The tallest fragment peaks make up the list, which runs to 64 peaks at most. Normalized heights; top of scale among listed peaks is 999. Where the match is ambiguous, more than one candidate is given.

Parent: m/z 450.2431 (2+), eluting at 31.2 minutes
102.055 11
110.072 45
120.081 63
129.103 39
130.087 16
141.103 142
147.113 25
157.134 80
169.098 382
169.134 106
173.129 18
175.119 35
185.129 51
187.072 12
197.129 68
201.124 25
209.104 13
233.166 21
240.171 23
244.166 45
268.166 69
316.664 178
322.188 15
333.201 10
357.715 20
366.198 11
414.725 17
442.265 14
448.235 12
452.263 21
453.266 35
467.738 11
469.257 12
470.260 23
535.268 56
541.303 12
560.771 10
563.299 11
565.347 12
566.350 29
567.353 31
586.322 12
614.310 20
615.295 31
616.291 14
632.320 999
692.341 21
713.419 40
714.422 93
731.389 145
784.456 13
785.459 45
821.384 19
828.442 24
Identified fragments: 141.103 -> a2; 169.098 -> b2; 169.134 -> internal PV-28; 175.119 -> y1; 197.129 -> internal PV; 240.171 -> a3; 268.166 -> b3; 316.664 -> y5^2; 366.198 -> y6^2; 414.725 -> y7^2; 448.235 -> y3; 535.268 -> y4; 614.310 -> y5-18; 615.295 -> y5-17; 632.320 -> y5; 731.389 -> y6; 828.442 -> y7
Match: APVPSC(cam)LR
Confidence: very strong, 99%
Elemental formula: C38H66N12O11S
Calculated monoisotopic mass: 898.4695 Da
Error: +2.4 ppm
Cleavages seen: 6 of 7
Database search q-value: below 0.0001
Measured neutral mass: 898.472 Da

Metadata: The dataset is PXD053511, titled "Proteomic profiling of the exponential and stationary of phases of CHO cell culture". organism=Cricetulus griseus. Conditions of this sample: strain: CHO-K1GS (non-antibody producing); material: cell pellet; medium: CD FortiCHO with 4 mM L-glutamine; treatment: cycloheximide before harvest; dose: 100 µg/ml for 5 min; time: 96 h (exponential phase). The peptides result from digestion with trypsin. Instrument = Orbitrap Eclipse; fragmentation = HCD.